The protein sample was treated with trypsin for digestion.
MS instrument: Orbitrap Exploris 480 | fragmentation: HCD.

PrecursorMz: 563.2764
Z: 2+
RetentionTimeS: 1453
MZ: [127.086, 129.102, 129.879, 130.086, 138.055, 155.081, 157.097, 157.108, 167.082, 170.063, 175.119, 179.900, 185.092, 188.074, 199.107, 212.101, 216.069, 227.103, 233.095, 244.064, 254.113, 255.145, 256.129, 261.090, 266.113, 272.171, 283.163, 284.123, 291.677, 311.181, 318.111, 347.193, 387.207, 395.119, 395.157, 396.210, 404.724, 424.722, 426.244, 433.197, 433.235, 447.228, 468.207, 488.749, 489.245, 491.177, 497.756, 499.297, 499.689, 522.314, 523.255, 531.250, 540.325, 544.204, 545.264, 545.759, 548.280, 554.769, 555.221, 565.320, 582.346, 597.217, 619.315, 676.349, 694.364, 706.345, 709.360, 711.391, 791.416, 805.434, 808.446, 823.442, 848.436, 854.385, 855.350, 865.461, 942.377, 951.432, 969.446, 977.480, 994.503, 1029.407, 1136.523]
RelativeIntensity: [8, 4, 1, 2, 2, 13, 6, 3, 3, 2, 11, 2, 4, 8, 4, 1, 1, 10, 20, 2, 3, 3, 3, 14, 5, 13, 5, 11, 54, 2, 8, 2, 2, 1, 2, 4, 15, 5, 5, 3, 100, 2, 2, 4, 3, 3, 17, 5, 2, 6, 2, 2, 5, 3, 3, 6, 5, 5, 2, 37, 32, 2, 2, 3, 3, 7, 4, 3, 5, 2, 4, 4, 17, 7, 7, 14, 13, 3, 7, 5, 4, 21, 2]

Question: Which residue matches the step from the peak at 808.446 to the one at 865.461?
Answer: The interval measures 57.015 and matches glycine (G), residue mass 57.021.

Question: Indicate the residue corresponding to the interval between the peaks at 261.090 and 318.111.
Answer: Delta = 57.021; match: glycine (G) (residue mass 57.021).

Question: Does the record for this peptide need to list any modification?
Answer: Nope.

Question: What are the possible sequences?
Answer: MEGPEPGRPR
Confidence: near certain, 99%

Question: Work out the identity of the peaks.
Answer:
| m/z | ion |
|---|---|
| 127.09 | int. GP-CO |
| 155.08 | int. GP |
| 157.11 | y(1)-H2O |
| 175.12 | y(1) |
| 199.11 | int. PE-CO |
| 227.10 | int. PE |
| 233.10 | a(2) |
| 255.15 | y(2)-NH3 |
| 261.09 | b(2) |
| 266.11 | int. EGP-H2O |
| 272.17 | y(2) |
| 283.16 | y(5)-NH3^2 |
| 284.12 | int. EGP |
| 291.68 | y(5)^2 |
| 311.18 | int. PGR |
| 318.11 | b(3) |
| 347.19 | y(6)-H2O^2 |
| 396.21 | y(7)-NH3^2 |
| 404.72 | y(7)^2 |
| 424.72 | y(8)-NH3^2 |
| 433.24 | y(8)^2 |
| 488.75 | y(9)-H2O^2 |
| 489.25 | y(9)-NH3^2 |
| 497.76 | y(9)^2 |
| 544.20 | b(5) |
| 554.77 | prec-NH3^2 |
| 565.32 | y(5)-NH3 |
| 582.35 | y(5) |
| 694.36 | y(6)-NH3 |
| 711.39 | y(6) |
| 791.42 | y(7)-NH3 |
| 808.45 | y(7) |
| 848.44 | y(8)-NH3 |
| 854.39 | b(8) |
| 865.46 | y(8) |
| 951.43 | b(9) |
| 977.48 | y(9)-NH3 |
| 994.50 | y(9) |